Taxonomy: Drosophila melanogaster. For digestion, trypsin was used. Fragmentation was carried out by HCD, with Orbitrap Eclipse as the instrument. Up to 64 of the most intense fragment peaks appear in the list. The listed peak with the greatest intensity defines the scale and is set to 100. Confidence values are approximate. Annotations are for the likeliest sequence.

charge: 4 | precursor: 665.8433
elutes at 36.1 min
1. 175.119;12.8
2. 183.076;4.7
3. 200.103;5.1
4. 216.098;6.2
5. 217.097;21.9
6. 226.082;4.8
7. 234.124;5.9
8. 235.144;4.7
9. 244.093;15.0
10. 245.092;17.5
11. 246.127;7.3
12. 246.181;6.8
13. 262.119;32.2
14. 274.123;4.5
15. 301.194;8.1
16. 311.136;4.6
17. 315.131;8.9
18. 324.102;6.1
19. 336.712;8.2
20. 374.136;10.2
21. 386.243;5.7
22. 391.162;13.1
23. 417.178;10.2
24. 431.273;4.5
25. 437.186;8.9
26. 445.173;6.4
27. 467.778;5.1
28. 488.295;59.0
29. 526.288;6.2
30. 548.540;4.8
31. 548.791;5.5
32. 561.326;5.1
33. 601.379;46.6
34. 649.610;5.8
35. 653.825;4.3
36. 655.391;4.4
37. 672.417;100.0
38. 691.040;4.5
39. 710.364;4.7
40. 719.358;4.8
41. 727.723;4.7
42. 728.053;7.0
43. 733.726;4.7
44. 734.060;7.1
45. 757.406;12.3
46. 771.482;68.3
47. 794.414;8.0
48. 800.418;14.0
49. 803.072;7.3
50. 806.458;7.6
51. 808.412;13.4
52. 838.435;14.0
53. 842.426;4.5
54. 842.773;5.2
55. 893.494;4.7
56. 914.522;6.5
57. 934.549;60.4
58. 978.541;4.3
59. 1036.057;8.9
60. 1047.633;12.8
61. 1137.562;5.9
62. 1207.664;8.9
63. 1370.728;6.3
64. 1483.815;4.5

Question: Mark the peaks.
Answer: {"y1": 175.12, "y3": 431.27, "y4": 488.30, "y5": 601.38, "y5^2": 301.19, "y6": 672.42, "y6^2": 336.71, "y7": 771.48, "y7^2": 386.24, "y8": 934.55, "y8^2": 467.78, "y9": 1047.63, "y10": 1207.66, "y11": 1370.73, "y12": 1483.82, "y13^2": 806.46, "y16^2": 978.54, "y17^2": 1036.06, "y17^3": 691.04, "y18^3": 733.73, "y19^3": 757.41, "y20^3": 800.42, "y21^3": 838.44, "b2": 262.12, "b3": 391.16, "y6-NH3": 655.39, "b2-NH3": 245.09, "b3-NH3": 374.14, "b4-NH3": 445.17, "a2": 234.12, "internal AQ": 200.10, "internal NE-CO": 216.10, "internal NE-H2O": 226.08, "internal NE": 244.09, "internal C[Carbamidomethyl]I-CO": 246.13, "internal C[Carbamidomethyl]I": 274.12, "internal NEA": 315.13, "internal YC[Carbamidomethyl]": 324.10, "internal LYC[Carbamidomethyl]": 437.19, "y18^3+i": 734.06}

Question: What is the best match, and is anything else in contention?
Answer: FNEAQDESKKLYC[Carbamidomethyl]IYVAIGQKR
Confidence: 99%
Alternative assignments: nothing close

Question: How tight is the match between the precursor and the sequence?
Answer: The deviation from the calculated m/z of 665.8430 is +0.5 ppm.